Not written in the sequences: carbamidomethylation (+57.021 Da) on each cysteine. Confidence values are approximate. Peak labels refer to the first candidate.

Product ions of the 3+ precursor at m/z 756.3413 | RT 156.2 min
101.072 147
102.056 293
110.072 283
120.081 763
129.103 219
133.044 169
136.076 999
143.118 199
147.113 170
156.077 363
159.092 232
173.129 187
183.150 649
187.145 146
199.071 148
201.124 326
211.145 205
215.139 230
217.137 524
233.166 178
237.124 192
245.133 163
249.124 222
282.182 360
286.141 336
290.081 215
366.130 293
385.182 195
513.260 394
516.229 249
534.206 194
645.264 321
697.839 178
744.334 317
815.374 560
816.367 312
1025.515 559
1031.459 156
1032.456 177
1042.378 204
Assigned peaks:
156.08 y1 +H
385.18 y3 +TQ
516.23 y4 +M
645.26 y5 +E
744.33 y6 +V
815.37 y7 +A
1025.52 y9 +PI
513.26 y9^2
245.13 b2 +MI
534.21 b4 +CE
1042.38 b8
217.14 a2
173.13 int VT-28
183.15 int PI-28
201.12 int VT
211.15 int PI
282.18 int PIA
290.08 int CE
101.07 immonium Q
102.06 immonium E
110.07 immonium H
133.04 immonium C(cam)
136.08 immonium Y
Candidate sequences: {"MICEYSEEVTPIAVEMTQH": "99%"}
Monoisotopic mass: 2265.9956 Da | Mass error: +2.9 ppm | Intensity explained: 65% | Bond coverage: 10 of 18 | Source protein: Importin-7 (IPO7, O95373) | Location: 565-583

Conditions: The origin of the sample is Homo sapiens. Conditions of this sample: material: prostate tissue (FFPE radical prostatectomy); extract: whole cell protein extract, SAX fractionated; method: Super-SILAC spike-in reference, Q Exactive. The fragmentation method was HCD.